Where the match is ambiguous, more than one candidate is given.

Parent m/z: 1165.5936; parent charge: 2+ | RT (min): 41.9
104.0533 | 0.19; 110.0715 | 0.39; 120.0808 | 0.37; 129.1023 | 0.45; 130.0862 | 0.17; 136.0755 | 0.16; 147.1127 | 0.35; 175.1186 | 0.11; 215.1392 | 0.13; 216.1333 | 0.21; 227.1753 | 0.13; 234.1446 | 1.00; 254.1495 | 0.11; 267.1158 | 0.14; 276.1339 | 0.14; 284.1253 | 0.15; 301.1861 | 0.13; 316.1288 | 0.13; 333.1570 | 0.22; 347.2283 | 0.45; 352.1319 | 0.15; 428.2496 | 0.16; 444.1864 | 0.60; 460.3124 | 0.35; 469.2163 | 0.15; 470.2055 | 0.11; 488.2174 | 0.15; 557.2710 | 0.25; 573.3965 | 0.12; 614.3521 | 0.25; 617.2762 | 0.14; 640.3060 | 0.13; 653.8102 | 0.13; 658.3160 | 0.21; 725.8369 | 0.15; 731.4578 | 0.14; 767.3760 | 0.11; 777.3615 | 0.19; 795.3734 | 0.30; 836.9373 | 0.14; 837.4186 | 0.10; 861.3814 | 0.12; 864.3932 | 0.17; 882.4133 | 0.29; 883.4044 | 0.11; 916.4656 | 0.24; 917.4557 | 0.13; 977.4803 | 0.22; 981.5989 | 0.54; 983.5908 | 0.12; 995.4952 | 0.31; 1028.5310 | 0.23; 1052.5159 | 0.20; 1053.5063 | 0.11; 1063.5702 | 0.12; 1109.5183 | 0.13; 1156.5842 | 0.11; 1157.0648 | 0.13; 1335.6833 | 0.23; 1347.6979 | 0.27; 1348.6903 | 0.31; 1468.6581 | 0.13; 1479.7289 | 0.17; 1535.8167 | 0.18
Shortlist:
* [-17.0265]-QGFQLTHSLGGGTGSGMGTLLISK [50%]
* [-17.0265]-QGFQLTHSLGGGTGSGMGTLLLSK [50%]
Measured neutral mass: 2329.173 Da
Interpreted peaks (top candidate):
104.0533 | 0.19 (immonium M); 110.0715 | 0.39 (immonium H); 120.0808 | 0.37 (immonium F); 129.1023 | 0.45 (y1-H2O+); 130.0862 | 0.17 (y1-NH3+); 136.0755 | 0.16 (unknown); 147.1127 | 0.35 (y1+); 175.1186 | 0.11 (unknown); 215.1392 | 0.13 (internal LT); 216.1333 | 0.21 (y2-H2O+); 227.1753 | 0.13 (internal LL); 234.1446 | 1.00 (y2+); 254.1495 | 0.11 (unknown); 267.1158 | 0.14 (unknown); 276.1339 | 0.14 (internal FQ); 284.1253 | 0.15 (unknown); 301.1861 | 0.13 (unknown); 316.1288 | 0.13 (b3+); 333.1570 | 0.22 (internal GFQ); 347.2283 | 0.45 (y3+); 352.1319 | 0.15 (unknown); 428.2496 | 0.16 (unknown); 444.1864 | 0.60 (b4+); 460.3124 | 0.35 (y4+); 469.2163 | 0.15 (unknown); 470.2055 | 0.11 (unknown); 488.2174 | 0.15 (unknown); 557.2710 | 0.25 (b5+); 573.3965 | 0.12 (y5+); 614.3521 | 0.25 (unknown); 617.2762 | 0.14 (unknown); 640.3060 | 0.13 (b6-H2O+); 653.8102 | 0.13 (b14-H2O++); 658.3160 | 0.21 (b6+); 725.8369 | 0.15 (b16-H2O++); 731.4578 | 0.14 (y7+); 767.3760 | 0.11 (unknown); 777.3615 | 0.19 (b7-H2O+); 795.3734 | 0.30 (b7+); 836.9373 | 0.14 (y18++); 837.4186 | 0.10 (unknown); 861.3814 | 0.12 (unknown); 864.3932 | 0.17 (b8-H2O+); 882.4133 | 0.29 (b8+); 883.4044 | 0.11 (unknown); 916.4656 | 0.24 (unknown); 917.4557 | 0.13 (unknown); 977.4803 | 0.22 (b9-H2O+); 981.5989 | 0.54 (unknown); 983.5908 | 0.12 (unknown); 995.4952 | 0.31 (b9+); 1028.5310 | 0.23 (unknown); 1052.5159 | 0.20 (b10+); 1053.5063 | 0.11 (unknown); 1063.5702 | 0.12 (y11+); 1109.5183 | 0.13 (unknown); 1156.5842 | 0.11 (precursor-H2O++); 1157.0648 | 0.13 (precursor-NH3++); 1335.6833 | 0.23 (y15+); 1347.6979 | 0.27 (unknown); 1348.6903 | 0.31 (unknown); 1468.6581 | 0.13 (unknown); 1479.7289 | 0.17 (unknown); 1535.8167 | 0.18 (y17+)

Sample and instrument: Sample origin: Homo sapiens. The sample: run type: fraction series; material: post-mortem brain tissue; clinical group: dementia; fraction: ERLIC fraction 04. Fragmentation method: HCD.